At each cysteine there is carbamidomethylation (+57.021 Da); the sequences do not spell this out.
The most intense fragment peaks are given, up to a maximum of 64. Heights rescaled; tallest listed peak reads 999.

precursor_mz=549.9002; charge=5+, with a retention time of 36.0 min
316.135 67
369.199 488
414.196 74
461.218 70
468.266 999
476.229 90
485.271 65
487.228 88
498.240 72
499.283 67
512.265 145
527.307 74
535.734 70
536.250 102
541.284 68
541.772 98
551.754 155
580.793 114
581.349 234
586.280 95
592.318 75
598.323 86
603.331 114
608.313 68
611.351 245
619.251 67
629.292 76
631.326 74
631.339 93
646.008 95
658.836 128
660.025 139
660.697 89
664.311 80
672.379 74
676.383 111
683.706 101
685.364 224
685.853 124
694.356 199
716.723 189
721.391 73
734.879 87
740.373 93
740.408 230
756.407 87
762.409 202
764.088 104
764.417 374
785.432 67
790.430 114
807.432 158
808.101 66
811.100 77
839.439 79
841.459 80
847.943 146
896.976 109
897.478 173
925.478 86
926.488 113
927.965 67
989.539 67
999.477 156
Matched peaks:
ion	m/z
y3 +GHR	369.199
y4 +V	468.266
y5 +I	581.349
y11^2+	611.351
y16^2+	896.976
y18^2+ +GK	989.539
y18^3+	660.025
y19^3+ +A	683.706
y20^3+ +V	716.723
y21^3+ +A	740.408
y22^3+ +A	764.088
b6	598.323
b17^2+	847.943
b9-18	807.432
b17-17^2+	839.439
int. LKEN	485.271
y16^2+ M+1	897.478
Candidate sequences: {"VLNEAAVAGKVDDLEGLKENVIVGHR": 0.90}
Modifications: none
Elemental formula: C119H201N35O39
Calculated monoisotopic mass: 2744.4821 Da
Error: -6.4 ppm
Cleavages seen: 11 of 25
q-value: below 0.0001
Measured neutral mass: 2744.465 Da
Order taken from the database: V1-E4, G9-K10, V11-E15, G16-L17, K18-V21, G24-R26

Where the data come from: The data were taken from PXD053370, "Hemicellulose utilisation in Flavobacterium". Species: Flavobacterium sp. F52. Sample conditions: material: whole cells; medium: minimal A medium with glucose. Proteolysis: trypsin. The peptides were measured on Orbitrap Fusion.